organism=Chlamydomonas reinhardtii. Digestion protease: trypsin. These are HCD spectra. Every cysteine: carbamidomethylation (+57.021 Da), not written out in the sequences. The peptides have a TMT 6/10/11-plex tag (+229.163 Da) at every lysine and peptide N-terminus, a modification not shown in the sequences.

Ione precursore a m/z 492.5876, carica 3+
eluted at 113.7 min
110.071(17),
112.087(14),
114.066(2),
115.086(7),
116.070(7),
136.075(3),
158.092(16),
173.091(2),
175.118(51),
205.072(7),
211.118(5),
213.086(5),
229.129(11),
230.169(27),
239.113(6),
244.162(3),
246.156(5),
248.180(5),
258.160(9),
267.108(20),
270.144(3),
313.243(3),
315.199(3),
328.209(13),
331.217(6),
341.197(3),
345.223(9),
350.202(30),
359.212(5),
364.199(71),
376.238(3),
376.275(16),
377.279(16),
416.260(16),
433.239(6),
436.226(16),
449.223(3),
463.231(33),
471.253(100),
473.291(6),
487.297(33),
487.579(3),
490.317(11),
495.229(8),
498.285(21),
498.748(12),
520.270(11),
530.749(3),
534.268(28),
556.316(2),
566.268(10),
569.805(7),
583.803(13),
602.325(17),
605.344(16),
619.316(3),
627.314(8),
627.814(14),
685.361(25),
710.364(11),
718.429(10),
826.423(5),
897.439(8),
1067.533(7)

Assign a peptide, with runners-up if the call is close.
ERPDM(+15.99)DAAVAR
Estimated confidence: 0.99

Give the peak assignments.
m/z 112.087: imm. R-NH3
m/z 158.092: y1-NH3
m/z 175.118: y1
m/z 229.129: y2-NH3
m/z 230.169: tag ion
m/z 246.156: y2
m/z 258.160: b2^2
m/z 331.217: a1
m/z 345.223: y3
m/z 359.212: b1
m/z 364.199: b4^2
m/z 416.260: y4
m/z 471.253: precursor-CH4SO^3
m/z 487.297: y5
m/z 495.229: b6^2
m/z 498.285: b2-NH3
m/z 530.749: b7^2
m/z 566.268: b8^2
m/z 602.325: y6
m/z 685.361: y7-CH4SO
m/z 710.364: b4-NH3
m/z 897.439: y9-CH4SO
m/z 1067.533: b8-CH4SO

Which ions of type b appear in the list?
b1, b2, b4, b6, b7 and b8.

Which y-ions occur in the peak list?
y1, y2, y3, y4, y5 and y6.

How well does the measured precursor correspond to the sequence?
Calculated m/z 492.5873 implies an error of +0.6 ppm.

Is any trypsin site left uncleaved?
Count: 0.